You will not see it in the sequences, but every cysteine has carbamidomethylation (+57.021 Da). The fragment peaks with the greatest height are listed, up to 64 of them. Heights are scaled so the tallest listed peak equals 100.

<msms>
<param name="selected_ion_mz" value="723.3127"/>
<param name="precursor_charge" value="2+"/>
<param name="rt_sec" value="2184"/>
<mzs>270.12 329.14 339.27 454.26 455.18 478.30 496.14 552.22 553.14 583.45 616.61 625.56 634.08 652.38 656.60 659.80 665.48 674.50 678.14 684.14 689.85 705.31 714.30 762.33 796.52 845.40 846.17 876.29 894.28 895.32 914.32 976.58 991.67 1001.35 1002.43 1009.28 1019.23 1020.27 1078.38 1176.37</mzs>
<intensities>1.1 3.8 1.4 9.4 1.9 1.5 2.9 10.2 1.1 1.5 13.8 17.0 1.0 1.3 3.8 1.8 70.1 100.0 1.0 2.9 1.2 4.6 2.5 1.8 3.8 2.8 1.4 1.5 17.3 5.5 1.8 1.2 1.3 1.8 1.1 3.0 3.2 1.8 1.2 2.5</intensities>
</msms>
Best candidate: RIS(+79.97)DPLTSS(+79.97)PGR
Chance of being right: 95%
Alternative assignments: -
Modified residues: phosphorylation on S3 and phosphorylation on S9 | Explained intensity: 58% | Bonds covered: 6 of 11 | Protein: DNA replication licensing factor MCM2 (Mcm2, P97310) | Position in protein: 19-30 | Species: Mus musculus | Neutral mass: 1444.611 Da | Order not fixed by the main ion series: R1-I2, P5-L6, T7-S8, P10-R12
Ions assigned:
| m/z | ion |
|---|---|
| 329.14 | y3 |
| 339.27 | b3-H3PO4 |
| 454.26 | b4-H3PO4 |
| 455.18 | b4-H3PO4 M+1 |
| 496.14 | y4 |
| 552.22 | b4 |
| 553.14 | b4 M+1 |
| 674.50 | parent-H3PO4^2 |
| 684.14 | y6 |
| 714.30 | parent-H2O^2 |
| 762.33 | b6 |
| 796.52 | y8-H3PO4 |
| 845.40 | b7-H2O |
| 894.28 | y8 |
| 895.32 | y8 M+1 |
| 1009.28 | y9 |
| 1019.23 | b9-H3PO4 |
| 1020.27 | b9-H3PO4 M+1 |
| 1078.38 | y10-H3PO4 |
| 1176.37 | y10 |

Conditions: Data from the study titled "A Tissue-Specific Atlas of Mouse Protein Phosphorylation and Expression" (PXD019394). This sample is of Mus musculus origin. The sample: run type: fraction series; material: testis; extract: phosphopeptides, SCX-IMAC enrichment; fraction: 6. Digestion of the proteins employed trypsin. Instrument: LTQ Orbitrap, CID. Fragments were measured at unit resolution, so match them within 0.5 m/z.